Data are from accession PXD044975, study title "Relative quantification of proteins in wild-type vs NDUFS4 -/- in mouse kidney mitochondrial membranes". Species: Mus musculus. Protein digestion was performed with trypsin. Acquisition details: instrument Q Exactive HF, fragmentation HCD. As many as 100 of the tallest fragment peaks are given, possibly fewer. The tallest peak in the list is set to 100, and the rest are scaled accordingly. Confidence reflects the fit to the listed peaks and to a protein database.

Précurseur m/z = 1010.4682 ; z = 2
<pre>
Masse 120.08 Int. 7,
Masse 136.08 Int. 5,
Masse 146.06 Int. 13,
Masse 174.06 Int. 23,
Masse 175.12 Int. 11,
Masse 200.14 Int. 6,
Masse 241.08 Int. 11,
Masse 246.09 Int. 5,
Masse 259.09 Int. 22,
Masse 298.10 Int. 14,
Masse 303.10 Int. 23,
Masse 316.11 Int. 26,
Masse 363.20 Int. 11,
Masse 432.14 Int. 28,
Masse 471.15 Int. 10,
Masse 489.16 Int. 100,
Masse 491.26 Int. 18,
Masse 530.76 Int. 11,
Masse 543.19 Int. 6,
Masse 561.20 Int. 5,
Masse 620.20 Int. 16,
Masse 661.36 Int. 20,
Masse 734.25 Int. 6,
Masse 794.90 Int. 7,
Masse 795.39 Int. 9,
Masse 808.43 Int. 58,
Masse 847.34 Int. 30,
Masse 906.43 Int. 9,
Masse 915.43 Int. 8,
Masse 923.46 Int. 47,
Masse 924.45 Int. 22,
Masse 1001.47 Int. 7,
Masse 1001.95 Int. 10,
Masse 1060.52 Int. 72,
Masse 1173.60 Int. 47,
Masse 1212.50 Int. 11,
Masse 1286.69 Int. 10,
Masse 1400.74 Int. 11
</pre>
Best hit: (+42.01)-MEEGMNILHDFGIQSTR (confident)
Modified residues: acetylation on the N-terminus
Theoretical neutral mass: 2018.9190 Da
Precursor error: +1.4 ppm
Intensity explained: 93%
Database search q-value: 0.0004
From protein: Glucose-6-phosphatase catalytic subunit 1 (G6pc1, P35576)
Neutral mass: 2018.922 Da
Order not fixed by the main ion series: G12-I13, S15-T16
Interpreted peaks: 120.08 imm F; 146.06 a1; 174.06 b1; 175.12 y1; 241.08 internal EE-H2O; 246.09 internal MN; 259.09 internal EE; 298.10 internal EEG-H2O; 303.10 b2; 316.11 internal EEG; 363.20 y3; 432.14 b3; 471.15 b4-H2O; 489.16 b4; 491.26 y4; 530.76 y9²⁺; 620.20 b5; 661.36 y6; 734.25 b6; 794.90 y14²⁺; 808.43 y7; 847.34 b7; 906.43 y8-NH3; 915.43 y16-NH3²⁺; 923.46 y8; 1001.47 prec-H2O²⁺; 1001.95 prec-NH3²⁺; 1060.52 y9; 1173.60 y10; 1212.50 b10; 1286.69 y11; 1400.74 y12